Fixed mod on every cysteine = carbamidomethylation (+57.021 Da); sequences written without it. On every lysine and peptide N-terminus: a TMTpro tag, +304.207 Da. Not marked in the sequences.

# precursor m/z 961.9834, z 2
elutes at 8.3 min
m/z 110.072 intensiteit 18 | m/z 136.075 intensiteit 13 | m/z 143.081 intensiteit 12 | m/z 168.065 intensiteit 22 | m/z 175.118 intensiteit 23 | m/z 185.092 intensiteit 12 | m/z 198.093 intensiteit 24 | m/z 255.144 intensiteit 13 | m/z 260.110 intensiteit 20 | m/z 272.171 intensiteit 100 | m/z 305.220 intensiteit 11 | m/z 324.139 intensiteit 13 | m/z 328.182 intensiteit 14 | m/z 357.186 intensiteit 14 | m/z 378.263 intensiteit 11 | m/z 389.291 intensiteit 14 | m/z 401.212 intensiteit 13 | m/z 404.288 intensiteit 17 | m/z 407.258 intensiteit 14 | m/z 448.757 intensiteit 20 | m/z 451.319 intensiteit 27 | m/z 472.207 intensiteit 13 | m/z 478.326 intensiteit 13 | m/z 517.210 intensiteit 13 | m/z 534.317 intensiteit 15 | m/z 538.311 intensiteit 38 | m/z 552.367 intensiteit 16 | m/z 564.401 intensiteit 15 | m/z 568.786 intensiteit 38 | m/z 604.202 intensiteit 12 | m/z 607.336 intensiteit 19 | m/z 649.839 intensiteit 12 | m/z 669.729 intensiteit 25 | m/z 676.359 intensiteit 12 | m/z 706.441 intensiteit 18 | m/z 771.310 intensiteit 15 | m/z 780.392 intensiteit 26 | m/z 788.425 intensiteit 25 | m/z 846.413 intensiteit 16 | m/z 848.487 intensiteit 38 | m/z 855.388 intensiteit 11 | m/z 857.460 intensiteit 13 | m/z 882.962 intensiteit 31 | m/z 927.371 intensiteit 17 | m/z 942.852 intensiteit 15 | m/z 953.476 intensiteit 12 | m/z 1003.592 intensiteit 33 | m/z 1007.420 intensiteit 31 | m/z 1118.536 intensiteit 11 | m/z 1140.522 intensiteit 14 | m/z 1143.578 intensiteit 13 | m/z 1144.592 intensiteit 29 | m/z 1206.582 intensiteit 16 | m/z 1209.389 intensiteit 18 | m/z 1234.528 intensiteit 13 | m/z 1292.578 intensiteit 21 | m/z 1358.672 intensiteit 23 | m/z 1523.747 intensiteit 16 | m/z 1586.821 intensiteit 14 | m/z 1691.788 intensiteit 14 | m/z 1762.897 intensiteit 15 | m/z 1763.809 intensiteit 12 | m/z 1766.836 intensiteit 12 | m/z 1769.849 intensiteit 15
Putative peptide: TCVDINECLLEPR
Certainty: 90%
PTMs: only the fixed ones; Formula: C74[13C]7H136N20[15N]2O27S2; Monoisotopic mass: 1921.9562 Da; Measured neutral mass: 1921.952 Da
Peak identities: 175.118 y1; 255.144 y2-NH3; 272.171 y2; 378.263 a1; 401.212 y3; 780.392 b4; 953.476 parent-NH3 2+; 1118.536 b7-H2O; 1143.578 y9

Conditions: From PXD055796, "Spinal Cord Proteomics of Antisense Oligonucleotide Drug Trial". In terms of species, the sample is from Homo sapiens. enzyme=trypsin. Setup: Orbitrap Astral, HCD.